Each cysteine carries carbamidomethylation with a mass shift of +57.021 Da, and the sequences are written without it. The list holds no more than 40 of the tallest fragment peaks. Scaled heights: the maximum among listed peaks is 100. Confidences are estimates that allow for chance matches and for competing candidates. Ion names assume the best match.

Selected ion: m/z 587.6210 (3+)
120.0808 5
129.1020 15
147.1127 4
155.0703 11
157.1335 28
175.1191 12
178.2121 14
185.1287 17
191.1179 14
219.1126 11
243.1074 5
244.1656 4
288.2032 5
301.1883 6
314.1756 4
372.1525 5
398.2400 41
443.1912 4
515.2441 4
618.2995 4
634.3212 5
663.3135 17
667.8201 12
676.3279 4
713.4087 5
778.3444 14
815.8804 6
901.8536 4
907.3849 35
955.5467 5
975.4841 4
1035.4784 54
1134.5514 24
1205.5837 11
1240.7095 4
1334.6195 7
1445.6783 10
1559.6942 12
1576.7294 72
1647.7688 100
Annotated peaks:
- 175.1191: y1
- 288.2032: y2
- 663.3135: y5
- 778.3444: y6
- 907.3849: y7
- 1035.4784: y8
- 1134.5514: y9
- 1205.5837: y10
- 1334.6195: y11
- 667.8201: y11 2+
- 1576.7294: y13
- 1647.7688: y14
- 185.1287: b2
- 515.2441: y4-NH3
- 1559.6942: y13-NH3
- 815.8804: y14-NH3 2+
- 157.1335: a2
- 243.1074: internal-NQ
- 372.1525: internal-NQE
- 443.1912: internal-ANQE
Match: LANQEAVKEDMDELR [99%]
Mods: none
Molecular formula: C72H121N21O28S
Calculated mass: 1759.8411 Da
Precursor mass error: +0.1 ppm
Neutral mass: 1759.841 Da

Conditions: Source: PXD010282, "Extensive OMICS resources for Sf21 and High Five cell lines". The study covers Spodoptera frugiperda and Trichoplusia ni. Experimental condition: strain: High Five; material: cells; extract: tryptic peptides, high pH reversed-phase prefractionated; method: MaxQuant Andromeda peak list, HCD FTMS. The proteins had been digested by trypsin. The peak lists were processed by MaxQuant, which moves fragments of known charge to their 1+ m/z.